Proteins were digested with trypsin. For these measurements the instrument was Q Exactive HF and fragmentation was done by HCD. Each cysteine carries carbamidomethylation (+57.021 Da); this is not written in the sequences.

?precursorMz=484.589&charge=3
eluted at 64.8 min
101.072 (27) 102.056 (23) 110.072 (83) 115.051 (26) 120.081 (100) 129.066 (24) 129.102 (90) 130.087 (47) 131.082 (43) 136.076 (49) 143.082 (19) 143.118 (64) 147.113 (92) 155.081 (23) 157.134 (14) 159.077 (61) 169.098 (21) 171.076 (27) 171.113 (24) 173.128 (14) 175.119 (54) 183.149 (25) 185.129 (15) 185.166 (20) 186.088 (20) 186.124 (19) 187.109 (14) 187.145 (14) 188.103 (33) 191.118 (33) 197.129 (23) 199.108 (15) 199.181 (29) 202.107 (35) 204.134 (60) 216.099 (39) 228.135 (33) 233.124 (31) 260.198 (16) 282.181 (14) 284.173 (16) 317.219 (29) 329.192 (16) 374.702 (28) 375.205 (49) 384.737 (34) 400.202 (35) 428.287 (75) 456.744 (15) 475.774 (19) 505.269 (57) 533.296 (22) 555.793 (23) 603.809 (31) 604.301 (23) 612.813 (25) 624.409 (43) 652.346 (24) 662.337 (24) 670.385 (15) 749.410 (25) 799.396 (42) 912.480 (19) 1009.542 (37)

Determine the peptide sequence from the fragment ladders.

Precursor m/z 484.589, charge 3+, neutral mass 1450.745 Da.

y ladder from the C-terminus, baseline water + proton = 19.018:
y1 147.113: +128.095 = K
y2 204.134: +57.021 = G
y3 317.219: +113.085 = L/I
y5 533.296: +216.077 = a gap that fits D + T, or E + S (order open)
y6 662.337: +129.041 = E
y7 799.396: +137.059 = H
y8 912.480: +113.084 = L/I
y9 1009.542: +97.062 = P
Spacing between the final y ion and MH+: 442.21 = a gap that this step does not resolve

The b-ion series, read from the N-terminus, with a start of 1.007 (one proton):
b 115.051: +114.044 = tentatively N, or G + G
b 228.135: +113.084 = L/I

The complement of y 1009.542 lies 215.08 from b 228.135: a gap that fits N + T, or Q + S (order open)

The steps fix [114.044 Da]L[215.08 Da]PLHE[216.077 Da]LGK, where a mass stands for residues that they leave open. L is written for L/I.

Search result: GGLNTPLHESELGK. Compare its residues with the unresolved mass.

114.044: GG, 114.043 by calculation
215.08: NT, 215.091 by calculation
216.077: SE, 216.075 by calculation
The peptide's calculated mass is 1450.742 Da.

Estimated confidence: 99%
Marked peaks: {"102.06": "Imm-E", "110.07": "Imm-H", "115.05": "b2", "129.10": "y1-H2O", "130.09": "y1-NH3", "147.11": "y1", "186.12": "y2-H2O", "187.11": "y2-NH3", "204.13": "y2", "228.14": "b3", "317.22": "y3", "400.20": "y7^2", "456.74": "y8^2", "505.27": "y9^2", "533.30": "y5", "555.79": "y10^2", "603.81": "y11-H2O^2", "604.30": "y11-NH3^2", "612.81": "y11^2", "662.34": "y6", "799.40": "y7", "912.48": "y8", "1009.54": "y9"}